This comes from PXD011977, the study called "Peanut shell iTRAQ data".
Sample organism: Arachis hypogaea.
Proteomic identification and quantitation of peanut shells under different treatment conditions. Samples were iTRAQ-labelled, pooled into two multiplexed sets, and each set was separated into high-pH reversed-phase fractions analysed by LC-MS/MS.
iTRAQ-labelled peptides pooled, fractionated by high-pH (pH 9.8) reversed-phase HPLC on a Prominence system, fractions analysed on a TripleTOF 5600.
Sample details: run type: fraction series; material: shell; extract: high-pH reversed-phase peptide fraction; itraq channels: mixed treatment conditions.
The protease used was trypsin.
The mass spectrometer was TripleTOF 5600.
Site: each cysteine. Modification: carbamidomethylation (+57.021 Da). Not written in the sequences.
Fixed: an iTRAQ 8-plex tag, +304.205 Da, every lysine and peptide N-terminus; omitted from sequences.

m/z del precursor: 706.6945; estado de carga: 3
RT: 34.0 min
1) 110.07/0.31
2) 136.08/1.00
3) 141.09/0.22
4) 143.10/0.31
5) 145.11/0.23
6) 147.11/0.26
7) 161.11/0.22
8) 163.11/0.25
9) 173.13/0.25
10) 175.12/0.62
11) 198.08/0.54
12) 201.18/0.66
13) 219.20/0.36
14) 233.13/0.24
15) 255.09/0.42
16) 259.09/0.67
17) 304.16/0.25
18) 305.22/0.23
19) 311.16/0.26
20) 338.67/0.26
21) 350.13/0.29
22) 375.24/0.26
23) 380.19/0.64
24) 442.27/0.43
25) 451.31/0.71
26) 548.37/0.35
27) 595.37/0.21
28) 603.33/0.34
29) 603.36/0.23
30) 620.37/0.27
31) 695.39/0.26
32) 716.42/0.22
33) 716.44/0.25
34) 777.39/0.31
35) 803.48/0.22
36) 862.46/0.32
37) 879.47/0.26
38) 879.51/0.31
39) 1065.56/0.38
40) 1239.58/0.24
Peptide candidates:
#1 HSM(ox)TLYADYIVESLR (confidence 99%)
Modified residues: oxidation on M3; Calculated mass: 2117.0770 Da; Precursor mass error: -7.2 ppm; Precursor neutral mass: 2117.062 Da
Labelled peaks:
Imm-H: 110.07
Imm-Y: 136.08
y1: 175.12
b3++: 338.67
internal YAD: 350.13
y3: 375.24
b4-H2O++: 380.19
b1: 442.27
y5: 603.36
y6: 716.44
b4: 777.39
y7-NH3: 862.46
y9: 1065.56
b8: 1239.58